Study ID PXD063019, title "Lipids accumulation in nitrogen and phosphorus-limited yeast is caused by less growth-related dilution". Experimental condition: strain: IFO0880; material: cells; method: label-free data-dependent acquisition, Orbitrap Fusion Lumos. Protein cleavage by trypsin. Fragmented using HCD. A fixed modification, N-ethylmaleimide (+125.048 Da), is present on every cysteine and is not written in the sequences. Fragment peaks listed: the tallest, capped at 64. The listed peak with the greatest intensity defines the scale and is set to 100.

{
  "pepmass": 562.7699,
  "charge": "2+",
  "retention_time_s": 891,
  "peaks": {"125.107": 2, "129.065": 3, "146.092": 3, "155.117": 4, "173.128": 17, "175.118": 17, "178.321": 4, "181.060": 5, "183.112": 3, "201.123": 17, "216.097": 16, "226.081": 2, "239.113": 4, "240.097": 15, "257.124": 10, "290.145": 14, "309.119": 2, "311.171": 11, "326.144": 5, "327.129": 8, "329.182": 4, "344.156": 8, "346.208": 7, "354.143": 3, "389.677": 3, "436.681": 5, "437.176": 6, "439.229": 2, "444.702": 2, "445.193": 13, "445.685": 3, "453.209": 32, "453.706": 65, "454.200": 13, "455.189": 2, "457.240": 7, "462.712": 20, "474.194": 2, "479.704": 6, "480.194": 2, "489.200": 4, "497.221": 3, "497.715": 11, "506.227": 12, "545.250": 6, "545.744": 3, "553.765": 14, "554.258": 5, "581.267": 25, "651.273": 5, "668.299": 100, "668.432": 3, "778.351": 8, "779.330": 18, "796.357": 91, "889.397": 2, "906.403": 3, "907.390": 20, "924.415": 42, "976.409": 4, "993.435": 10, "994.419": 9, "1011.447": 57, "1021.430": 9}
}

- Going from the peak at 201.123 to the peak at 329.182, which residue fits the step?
  The interval measures 128.059 and matches glutamine (Q), residue mass 128.059.

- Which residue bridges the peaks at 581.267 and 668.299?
  It works out to 87.032, which fits serine (S) (residue mass 87.032).

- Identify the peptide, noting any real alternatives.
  {"LSQQSQYDR": 0.99}

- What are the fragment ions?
  173.128: a2
175.118: y1
183.112: b2-H2O
201.123: b2
216.097: internal SQ
257.124: internal QQ
290.145: y2
311.171: b3-H2O
326.144: internal SQQ-H2O
329.182: b3
344.156: internal SQQ
389.677: y6-H2O++
439.229: b4-H2O
453.209: y3
453.706: y7-H2O++
454.200: y7-NH3++
457.240: b4
462.712: y7++
497.221: y8-H2O++
497.715: y8-NH3++
506.227: y8++
553.765: precursor-H2O++
554.258: precursor-NH3++
581.267: y4
651.273: y5-NH3
668.299: y5
778.351: y6-H2O
779.330: y6-NH3
796.357: y6
906.403: y7-H2O
907.390: y7-NH3
924.415: y7
993.435: y8-H2O
994.419: y8-NH3
1011.447: y8